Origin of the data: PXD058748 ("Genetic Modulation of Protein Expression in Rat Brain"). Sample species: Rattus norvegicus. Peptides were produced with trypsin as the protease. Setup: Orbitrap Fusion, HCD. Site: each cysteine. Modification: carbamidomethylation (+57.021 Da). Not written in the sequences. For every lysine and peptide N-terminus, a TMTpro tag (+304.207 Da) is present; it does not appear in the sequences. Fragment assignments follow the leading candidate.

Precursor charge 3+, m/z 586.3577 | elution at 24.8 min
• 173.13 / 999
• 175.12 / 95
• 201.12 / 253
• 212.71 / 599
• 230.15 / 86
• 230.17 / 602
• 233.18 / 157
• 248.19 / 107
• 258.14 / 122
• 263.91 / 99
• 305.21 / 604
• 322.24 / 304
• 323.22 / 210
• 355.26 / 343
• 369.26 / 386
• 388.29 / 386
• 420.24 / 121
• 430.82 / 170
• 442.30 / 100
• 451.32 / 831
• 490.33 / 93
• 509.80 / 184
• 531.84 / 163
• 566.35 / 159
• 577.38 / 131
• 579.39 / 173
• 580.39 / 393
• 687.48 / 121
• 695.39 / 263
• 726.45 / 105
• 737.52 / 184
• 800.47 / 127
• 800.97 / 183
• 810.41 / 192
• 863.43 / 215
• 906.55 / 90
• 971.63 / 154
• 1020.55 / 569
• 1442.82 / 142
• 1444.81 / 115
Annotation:
| m/z | ion |
|---|---|
| 451.32 | y1 +K |
| 566.35 | y2 +D |
| 695.39 | y3 +E |
| 810.41 | y4 +D |
| 1020.55 | y6 +PL |
| 737.52 | b1 +K |
| 369.26 | b1^2 |
| 531.84 | b4^2 +PLD |
| 305.21 | intact tag |
Putative peptide: KPLDEDK
Confidence in the match: 99%
Alternatives: none
PTMs: only the fixed ones | Theoretical neutral mass: 1756.0552 Da | Error: -2.3 ppm | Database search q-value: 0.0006 | Protein: cAMP-dependent protein kinase inhibitor beta (Pkib, P27775) | Residues: 65-71 | Species: Rattus norvegicus